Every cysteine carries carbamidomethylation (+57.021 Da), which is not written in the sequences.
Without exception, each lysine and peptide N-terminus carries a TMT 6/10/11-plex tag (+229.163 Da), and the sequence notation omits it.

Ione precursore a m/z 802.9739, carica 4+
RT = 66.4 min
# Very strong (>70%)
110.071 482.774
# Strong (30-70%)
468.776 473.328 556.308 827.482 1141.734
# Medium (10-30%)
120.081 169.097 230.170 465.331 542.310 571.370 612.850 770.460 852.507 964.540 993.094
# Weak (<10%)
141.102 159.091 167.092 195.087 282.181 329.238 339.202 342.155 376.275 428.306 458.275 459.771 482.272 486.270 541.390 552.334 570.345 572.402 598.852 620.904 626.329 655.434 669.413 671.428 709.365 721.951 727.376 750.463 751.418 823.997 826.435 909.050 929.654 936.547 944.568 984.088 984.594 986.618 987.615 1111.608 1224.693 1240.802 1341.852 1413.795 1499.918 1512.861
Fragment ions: 376.28 y1; 473.33 y2; 572.40 y3; 929.65 y4; 465.33 y4²⁺; 1141.73 y6; 571.37 y6²⁺; 1240.80 y7; 620.90 y7²⁺; 1341.85 y8; 671.43 y8²⁺; 721.95 y9²⁺; 1499.92 y10; 750.46 y10²⁺; 824.00 y11²⁺; 852.51 y12²⁺; 909.05 y13²⁺; 944.57 y14²⁺; 993.09 y15²⁺; 329.24 b1; 428.31 b2; 541.39 b3; 655.43 b4; 770.46 b5; 827.48 b6; 964.54 b7; 482.77 b7²⁺; 1111.61 b8; 556.31 b8²⁺; 1224.69 b9; 612.85 b9²⁺; 984.09 y15-H2O²⁺; 936.55 a7; 141.10 PA-CO internal; 167.09 GH-CO internal; 169.10 PA internal; 195.09 GH internal; 282.18 IPA internal; 339.20 PALG internal; 342.16 GHF internal; 486.27 PALGF internal; 570.35 PDK internal; 669.41 VPDK internal; 110.07 H immonium; 120.08 F immonium; 230.17 whole tag; 984.59 y15-H2O²⁺ 13C
Suggested sequence: VVLNDGHFIPALGFGTTVPDKVPK (prob. 0.99)
Mods: only the fixed ones
Elemental formula: C142[13C]12H245N32[15N]3O38
Error: +1.1 ppm
Share of listed intensity explained: 83%
Bonds covered: 22 of 23
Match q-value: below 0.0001
Taxon: Mus musculus
Measured neutral mass: 3207.866 Da

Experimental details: Organism: Mus musculus. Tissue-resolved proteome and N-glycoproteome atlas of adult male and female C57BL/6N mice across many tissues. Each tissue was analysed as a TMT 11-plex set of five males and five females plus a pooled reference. Conditions of this sample: strain: C57BL/6N; sex: male and female mixed in TMT set. The protein sample was treated with trypsin for digestion. Tandem mass spectra were obtained on Orbitrap Exploris 240 by means of HCD fragmentation.